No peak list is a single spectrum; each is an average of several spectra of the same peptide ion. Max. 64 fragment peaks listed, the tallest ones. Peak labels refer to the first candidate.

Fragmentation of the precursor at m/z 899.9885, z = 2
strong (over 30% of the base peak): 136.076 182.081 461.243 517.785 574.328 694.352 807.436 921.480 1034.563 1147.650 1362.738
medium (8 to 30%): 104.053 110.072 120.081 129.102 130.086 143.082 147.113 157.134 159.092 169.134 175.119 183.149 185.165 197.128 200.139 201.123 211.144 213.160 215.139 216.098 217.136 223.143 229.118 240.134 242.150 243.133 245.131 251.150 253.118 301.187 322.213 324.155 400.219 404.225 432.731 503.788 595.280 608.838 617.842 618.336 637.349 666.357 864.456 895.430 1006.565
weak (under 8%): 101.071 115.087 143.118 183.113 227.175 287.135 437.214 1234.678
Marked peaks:
mz,ion
110.072,Imm-H
115.087,int. AA-CO
136.076,Imm-Y
143.082,int. AA
182.081,y1
183.113,int. IS-H2O
185.165,int. VL-CO
201.123,int. IS
213.160,int. VL
216.098,int. SGA
227.175,int. II
242.150,int. GAI
251.150,b2
253.118,y2
324.155,y3
432.731,b9++
437.214,b4
461.243,b10++
517.785,b11++
574.328,b12++
595.280,b6
608.838,b13-H2O++
617.842,b13++
618.336,b13++ iso1
637.349,b14-H2O++
666.357,a7
694.352,b7
807.436,b8
864.456,b9
921.480,b10
1006.565,a11
1034.563,b11
1147.650,b12
1234.678,b13
1362.738,b15
Best candidate: HLADTGVLGGIISGAIAAY
Probability correct: 99%
Modified residues: none | Monoisotopic mass: 1797.9625 Da | Intensity explained: 69% | Cleavages seen: 14 of 18

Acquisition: The sample derives from Escherichia coli. These are HCD spectra.